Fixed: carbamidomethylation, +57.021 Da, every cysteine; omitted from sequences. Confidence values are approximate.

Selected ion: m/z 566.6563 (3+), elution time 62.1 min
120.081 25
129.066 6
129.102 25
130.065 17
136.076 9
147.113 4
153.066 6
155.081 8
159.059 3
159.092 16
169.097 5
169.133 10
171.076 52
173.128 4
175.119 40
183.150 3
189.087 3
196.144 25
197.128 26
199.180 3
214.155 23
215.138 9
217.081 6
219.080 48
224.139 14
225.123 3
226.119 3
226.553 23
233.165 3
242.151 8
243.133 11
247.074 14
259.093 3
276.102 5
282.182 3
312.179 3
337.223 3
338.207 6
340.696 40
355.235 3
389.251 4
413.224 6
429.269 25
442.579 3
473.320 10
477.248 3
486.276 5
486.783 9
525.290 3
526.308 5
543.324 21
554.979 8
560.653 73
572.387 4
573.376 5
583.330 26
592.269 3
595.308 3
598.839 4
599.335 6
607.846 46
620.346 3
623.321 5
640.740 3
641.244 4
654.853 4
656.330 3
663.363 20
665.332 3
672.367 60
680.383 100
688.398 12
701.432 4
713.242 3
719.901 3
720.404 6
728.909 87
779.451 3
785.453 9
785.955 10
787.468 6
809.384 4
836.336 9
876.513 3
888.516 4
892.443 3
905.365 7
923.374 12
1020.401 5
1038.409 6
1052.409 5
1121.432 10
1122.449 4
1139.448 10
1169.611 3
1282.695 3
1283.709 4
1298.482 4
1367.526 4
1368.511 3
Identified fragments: 175.119 is y1, 473.320 is y4, 572.387 is y5, 701.432 is y6, 429.269 is y7^2+, 486.783 is y8^2+, 543.324 is y9^2+, 607.846 is y10^2+, 672.367 is y11^2+, 728.909 is y12^2+, 486.276 is y12^3+, 785.453 is y13^2+, 242.151 is b2, 355.235 is b3, 598.839 is y10-H2O^2+, 599.335 is y10-NH3^2+, 663.363 is y11-H2O^2+, 719.901 is y12-H2O^2+, 224.139 is b2-H2O, 225.123 is b2-NH3, 337.223 is b3-H2O, 338.207 is b3-NH3, 595.308 is b5-H2O, 214.155 is a2, 560.653 is parent-H2O^3+, 785.955 is y13^2+ iso1
Ranking:
  QLLEEIDREVGIKR	likely, 75%
  QLIEEIDREVGIKR	long shot, 25%
Leucine and isoleucine cannot be told apart here.
Neutral mass: 1696.947 Da
Looks chimeric with: KFAEFWTVDAINKK, charge 3, m/z 566.31; its peaks: 147.113 is y1, 389.251 is y3, 573.376 is y5, 623.321 is b5, 688.398 is y6, 787.468 is y7, 888.516 is y8

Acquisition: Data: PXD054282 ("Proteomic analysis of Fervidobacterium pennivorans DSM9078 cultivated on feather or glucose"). The sample was prepared from Fervidobacterium pennivorans DSM 9078. Experimental condition: strain: DSM 9078; genome: CP003260. Proteins were digested with trypsin. Instrument of acquisition: Orbitrap Exploris 480.